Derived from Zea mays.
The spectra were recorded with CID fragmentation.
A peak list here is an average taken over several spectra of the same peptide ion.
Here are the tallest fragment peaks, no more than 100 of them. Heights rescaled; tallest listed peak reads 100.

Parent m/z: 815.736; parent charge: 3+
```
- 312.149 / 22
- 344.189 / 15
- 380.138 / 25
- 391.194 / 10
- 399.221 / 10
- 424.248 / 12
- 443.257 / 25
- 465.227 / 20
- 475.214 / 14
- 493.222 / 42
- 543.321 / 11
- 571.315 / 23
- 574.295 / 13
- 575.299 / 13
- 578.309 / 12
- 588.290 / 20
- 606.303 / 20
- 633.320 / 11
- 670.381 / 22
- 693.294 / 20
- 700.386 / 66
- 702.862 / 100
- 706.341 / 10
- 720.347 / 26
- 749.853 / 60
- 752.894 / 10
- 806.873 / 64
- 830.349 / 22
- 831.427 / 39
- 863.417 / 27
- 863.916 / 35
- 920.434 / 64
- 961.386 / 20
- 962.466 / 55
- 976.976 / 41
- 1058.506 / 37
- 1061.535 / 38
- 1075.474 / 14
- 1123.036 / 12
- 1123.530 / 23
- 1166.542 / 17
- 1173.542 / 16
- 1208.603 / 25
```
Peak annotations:
693.294  y_5
830.349  y_6
961.386  y_7
749.853  y_12^2
806.873  y_13^2
863.417  y_14^2
920.434  y_15^2
976.976  y_16^2
1058.506  y_17^2
1123.036  y_18^2
1166.542  y_19^2
493.222  b_4
606.303  b_5
720.347  b_6
312.149  b_3-H2O
475.214  b_4-H2O
588.290  b_5-H2O
465.227  a_4
578.309  a_5
344.189  VIM internal
380.138  SEY internal
391.194  YLN internal
443.257  VVIM internal
863.916  y_14^2+i
1123.530  y_18^2+i
Top candidate: ISEYLNLNPEVVIMHWAC[Carbamidomethyl]EK
Reliability: 99%
Share of listed intensity explained: 59%